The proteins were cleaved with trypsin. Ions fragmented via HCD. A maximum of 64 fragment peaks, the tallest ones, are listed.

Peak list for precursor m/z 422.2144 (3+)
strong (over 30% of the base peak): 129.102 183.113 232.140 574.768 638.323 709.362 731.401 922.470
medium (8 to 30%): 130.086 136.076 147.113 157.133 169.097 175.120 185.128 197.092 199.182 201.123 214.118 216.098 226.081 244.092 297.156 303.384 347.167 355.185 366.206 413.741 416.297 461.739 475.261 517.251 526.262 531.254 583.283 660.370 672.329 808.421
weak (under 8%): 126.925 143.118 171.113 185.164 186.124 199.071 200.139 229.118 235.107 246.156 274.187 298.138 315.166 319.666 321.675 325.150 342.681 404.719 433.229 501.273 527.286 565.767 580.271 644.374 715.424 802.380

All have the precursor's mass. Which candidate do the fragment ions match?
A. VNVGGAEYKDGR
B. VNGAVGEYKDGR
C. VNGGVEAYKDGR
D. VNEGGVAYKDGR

Answer D: VNEGGVAYKDGR.

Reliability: firm, 99%
Fragment annotation: [(175.120, "y1"), (232.140, "y2"), (347.167, "y3"), (475.261, "y4"), (638.323, "y5"), (319.666, "y5++"), (709.362, "y6"), (355.185, "y6++"), (404.719, "y7++"), (433.229, "y8++"), (922.470, "y9"), (461.739, "y9++"), (526.262, "y10++"), (583.283, "y11++"), (214.118, "b2"), (517.251, "b10++"), (574.768, "y11-NH3++"), (197.092, "b2-NH3"), (325.150, "b3-H2O"), (186.124, "a2"), (315.166, "a3"), (143.118, "int. VA-CO"), (171.113, "int. VA"), (216.098, "int. NE-CO"), (226.081, "int. NE-H2O"), (235.107, "int. AY"), (244.092, "int. NE"), (136.076, "Y immonium")]